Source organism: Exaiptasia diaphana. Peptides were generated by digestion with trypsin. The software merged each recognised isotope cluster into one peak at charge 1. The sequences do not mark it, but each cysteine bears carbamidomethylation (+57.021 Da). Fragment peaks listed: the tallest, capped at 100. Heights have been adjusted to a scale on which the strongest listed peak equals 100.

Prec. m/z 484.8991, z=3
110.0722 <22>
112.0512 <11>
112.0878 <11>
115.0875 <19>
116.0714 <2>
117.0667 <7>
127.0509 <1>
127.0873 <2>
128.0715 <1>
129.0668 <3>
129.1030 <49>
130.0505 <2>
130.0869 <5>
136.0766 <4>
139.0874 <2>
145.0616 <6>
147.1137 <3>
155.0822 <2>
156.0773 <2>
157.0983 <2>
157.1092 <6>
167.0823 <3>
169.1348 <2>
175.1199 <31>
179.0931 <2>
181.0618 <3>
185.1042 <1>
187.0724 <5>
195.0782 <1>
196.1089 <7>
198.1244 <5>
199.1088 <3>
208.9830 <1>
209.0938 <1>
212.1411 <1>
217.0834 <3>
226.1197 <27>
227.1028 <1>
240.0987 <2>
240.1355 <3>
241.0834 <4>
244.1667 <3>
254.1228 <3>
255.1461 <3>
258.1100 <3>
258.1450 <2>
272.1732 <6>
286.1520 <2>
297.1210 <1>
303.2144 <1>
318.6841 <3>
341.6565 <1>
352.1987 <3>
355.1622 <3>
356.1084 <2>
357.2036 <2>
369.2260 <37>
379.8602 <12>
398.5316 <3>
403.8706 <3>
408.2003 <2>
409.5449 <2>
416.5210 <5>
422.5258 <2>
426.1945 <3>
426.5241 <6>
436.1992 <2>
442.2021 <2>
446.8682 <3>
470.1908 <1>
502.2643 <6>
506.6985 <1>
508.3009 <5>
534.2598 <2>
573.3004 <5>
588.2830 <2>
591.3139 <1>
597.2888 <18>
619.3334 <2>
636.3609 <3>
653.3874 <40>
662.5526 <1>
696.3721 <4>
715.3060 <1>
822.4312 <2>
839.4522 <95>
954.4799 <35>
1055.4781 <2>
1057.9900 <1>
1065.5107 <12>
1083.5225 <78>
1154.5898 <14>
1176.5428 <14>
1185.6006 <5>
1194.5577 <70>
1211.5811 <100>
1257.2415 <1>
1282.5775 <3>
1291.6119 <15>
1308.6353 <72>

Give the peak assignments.
y1 (175.1199); y2 (272.1732); y3 (369.2260); y5 (653.3874); y7 (839.4522); y8 (954.4799); y9 (1083.5225); y10 (1211.5811); y11 (1308.6353); b2 (145.0616); y1-H2O (157.1092); y2-NH3 (255.1461); y3-NH3 (352.1987); y4-NH3 (508.3009); y5-NH3 (636.3609); y5-NH3^2 (318.6841); y7-NH3 (822.4312); y9-H2O (1065.5107); y10-NH3 (1194.5577); y10-H2O^2 (597.2888); y11-NH3 (1291.6119); b2-H2O (127.0509); a2 (117.0667); int GE (187.0724); int PQ-CO (198.1244); int PQ (226.1197); int QE-H2O (240.0987); int QE (258.1100); int PQE (355.1622); int PQED (470.1908); immonium R-NH3 (112.0878)

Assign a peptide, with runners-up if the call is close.
  GSPQEDGEQRPPR 99%